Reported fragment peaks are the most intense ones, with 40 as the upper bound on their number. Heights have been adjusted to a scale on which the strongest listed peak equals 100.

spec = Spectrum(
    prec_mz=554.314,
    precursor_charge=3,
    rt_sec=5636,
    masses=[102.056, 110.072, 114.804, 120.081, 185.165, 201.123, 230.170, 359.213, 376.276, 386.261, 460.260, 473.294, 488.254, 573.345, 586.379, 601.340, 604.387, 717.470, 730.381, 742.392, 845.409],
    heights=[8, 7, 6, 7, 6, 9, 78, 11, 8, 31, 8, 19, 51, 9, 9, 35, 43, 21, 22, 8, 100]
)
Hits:
1) (tmt)-EELEDVIK(tmt)DI	99%
Modified residues: a TMT 6/10/11-plex tag on the N-terminus and a TMT 6/10/11-plex tag on K8; Elemental formula: C68[13C]8H127N13[15N]2O25; Calculated mass: 1659.9337 Da; Intensity explained: 84%; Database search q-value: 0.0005; Protein: Proteasome subunit alpha type (psma5, Q6TGV6); Position in protein: 232-241; Organism: Danio rerio; Precursor neutral mass: 1659.920 Da; Order not shown by the fragments: K8-I10
Ions assigned: b5 at 845.409, whole tag at 230.170, b2 at 488.254, y3 at 604.387, b3 at 601.340, b4 at 730.381, y4 at 717.470, internal-K(tmt)D at 473.294, b1 at 359.213, a3 at 573.345, y3-H2O at 586.379, imm(E) at 102.056, a2 at 460.260

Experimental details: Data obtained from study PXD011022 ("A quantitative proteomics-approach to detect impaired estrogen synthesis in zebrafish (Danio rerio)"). This one is from Danio rerio. The sample: material: testis; time: 21 days exposure. Protease: trypsin. Note that the instrument was Q Exactive.